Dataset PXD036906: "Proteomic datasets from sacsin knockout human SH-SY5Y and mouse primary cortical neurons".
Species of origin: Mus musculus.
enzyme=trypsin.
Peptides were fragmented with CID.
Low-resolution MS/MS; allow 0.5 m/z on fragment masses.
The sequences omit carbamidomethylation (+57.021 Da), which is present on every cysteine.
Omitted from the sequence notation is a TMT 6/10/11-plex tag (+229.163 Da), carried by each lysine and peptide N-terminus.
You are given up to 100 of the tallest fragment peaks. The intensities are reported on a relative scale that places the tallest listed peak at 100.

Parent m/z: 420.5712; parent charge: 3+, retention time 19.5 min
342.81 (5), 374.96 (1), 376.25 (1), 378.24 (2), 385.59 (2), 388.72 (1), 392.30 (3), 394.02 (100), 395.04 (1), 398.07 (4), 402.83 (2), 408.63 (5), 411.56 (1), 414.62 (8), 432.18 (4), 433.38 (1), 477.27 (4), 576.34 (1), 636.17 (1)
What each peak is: y2 +TK at 477.27 | b4^2+ at 342.81 | b5^2+ +V at 392.30 | precursor-H2O^3+ at 414.62
Peptide call: DHSDVTK (strong, 90%)
Calculated mass: 1258.6923 Da
Share of listed intensity explained: 13%
Protein's organism: Mus musculus
Neutral mass: 1258.692 Da